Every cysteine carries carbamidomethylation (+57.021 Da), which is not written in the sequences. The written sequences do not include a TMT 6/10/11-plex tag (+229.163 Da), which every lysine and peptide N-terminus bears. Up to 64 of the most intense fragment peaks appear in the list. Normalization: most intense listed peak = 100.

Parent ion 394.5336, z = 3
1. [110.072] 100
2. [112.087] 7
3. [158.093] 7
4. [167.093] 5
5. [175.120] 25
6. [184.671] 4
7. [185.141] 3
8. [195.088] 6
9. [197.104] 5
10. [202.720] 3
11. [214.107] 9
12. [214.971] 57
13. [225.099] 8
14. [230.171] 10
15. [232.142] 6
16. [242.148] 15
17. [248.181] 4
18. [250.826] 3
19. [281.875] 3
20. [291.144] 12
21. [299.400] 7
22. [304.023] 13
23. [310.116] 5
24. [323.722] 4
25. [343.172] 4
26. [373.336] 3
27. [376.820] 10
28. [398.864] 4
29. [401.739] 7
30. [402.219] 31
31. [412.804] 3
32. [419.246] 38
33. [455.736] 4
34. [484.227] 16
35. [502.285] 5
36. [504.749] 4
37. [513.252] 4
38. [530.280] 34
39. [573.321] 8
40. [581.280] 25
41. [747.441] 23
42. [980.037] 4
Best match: GDQAPGHDR
Estimated confidence: 99%
Calculated monoisotopic mass: 1180.5788 Da; Intensity explained: 55%; Backbone bonds with an ion: 6 of 8; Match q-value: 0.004; Protein: Synaptotagmin-like protein 1 (SYTL1, Q8IYJ3); Protein's organism: Homo sapiens; Order not shown by the fragments: G1-D2, H7-D8
Fragment ions:
1. [110.072] 100 <H immonium>
2. [112.087] 7 <R-NH3 immonium>
3. [158.093] 7 <y1-NH3>
4. [167.093] 5 <GH-CO internal>
5. [175.120] 25 <y1>
6. [184.671] 4 <?>
7. [185.141] 3 <?>
8. [195.088] 6 <GH internal>
9. [197.104] 5 <?>
10. [202.720] 3 <?>
11. [214.107] 9 <y3^2+>
12. [214.971] 57 <?>
13. [225.099] 8 <?>
14. [230.171] 10 <intact tag>
15. [232.142] 6 <?>
16. [242.148] 15 <?>
17. [248.181] 4 <?>
18. [250.826] 3 <?>
19. [281.875] 3 <?>
20. [291.144] 12 <y5^2+>
21. [299.400] 7 <?>
22. [304.023] 13 <?>
23. [310.116] 5 <GHD internal>
24. [323.722] 4 <?>
25. [343.172] 4 <?>
26. [373.336] 3 <?>
27. [376.820] 10 <?>
28. [398.864] 4 <?>
29. [401.739] 7 <?>
30. [402.219] 31 <b2>
31. [412.804] 3 <?>
32. [419.246] 38 <?>
33. [455.736] 4 <?>
34. [484.227] 16 <y4>
35. [502.285] 5 <a3>
36. [504.749] 4 <?>
37. [513.252] 4 <b3-NH3>
38. [530.280] 34 <b3>
39. [573.321] 8 <?>
40. [581.280] 25 <y5>
41. [747.441] 23 <?>
42. [980.037] 4 <?>

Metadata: The origin of the sample is Homo sapiens. Sample conditions: material: esophageal biopsy; multiplexed: Barrett's esophagus, paired adjacent normal and non-Barrett's control biopsies. Digestion: trypsin. Mass spectrometer: Q Exactive HF-X. Note that fragments of known charge are reported as if singly charged.